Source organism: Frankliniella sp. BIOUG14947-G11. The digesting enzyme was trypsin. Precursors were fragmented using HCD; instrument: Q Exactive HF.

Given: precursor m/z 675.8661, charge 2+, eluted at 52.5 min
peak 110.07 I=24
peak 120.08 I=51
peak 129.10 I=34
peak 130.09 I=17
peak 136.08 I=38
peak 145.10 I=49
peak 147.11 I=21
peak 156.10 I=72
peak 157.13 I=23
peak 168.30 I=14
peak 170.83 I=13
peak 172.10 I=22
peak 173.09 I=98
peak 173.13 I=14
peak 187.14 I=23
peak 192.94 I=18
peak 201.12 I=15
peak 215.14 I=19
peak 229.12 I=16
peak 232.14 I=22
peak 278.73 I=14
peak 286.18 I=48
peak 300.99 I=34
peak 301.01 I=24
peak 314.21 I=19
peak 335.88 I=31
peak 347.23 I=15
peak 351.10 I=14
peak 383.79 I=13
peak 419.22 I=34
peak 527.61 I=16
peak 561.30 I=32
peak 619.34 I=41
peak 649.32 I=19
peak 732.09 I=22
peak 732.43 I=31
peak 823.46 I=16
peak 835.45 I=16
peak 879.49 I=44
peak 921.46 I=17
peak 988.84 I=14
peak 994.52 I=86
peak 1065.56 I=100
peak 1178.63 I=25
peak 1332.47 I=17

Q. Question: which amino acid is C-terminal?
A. The residue is lysine (K).

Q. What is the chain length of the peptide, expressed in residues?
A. 12 residues in total.

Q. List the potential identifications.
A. TAIADFLK[+72.0211]TNGK, 0.90

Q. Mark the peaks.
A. Imm-F (120.08) | y1-H2O (129.10) | y1-NH3 (130.09) | a2 (145.10) | y1 (147.11) | b2 (173.09) | b3 (286.18) | int. LK[+72.0211] (314.21) | y4 (419.22) | y5 (619.34) | y6 (732.43) | y7 (879.49) | y8 (994.52) | y9 (1065.56) | y10 (1178.63)

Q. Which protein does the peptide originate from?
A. Tetraspanin (LOC113208205, A0A6J1SIW5, Frankliniella occidentalis), residues 187 to 198.

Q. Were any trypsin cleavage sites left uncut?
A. The peptide contains none.

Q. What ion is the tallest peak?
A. At m/z 1065.56: y9, corresponding to the last 9 residues (ADFLKTNGK), charge 1+.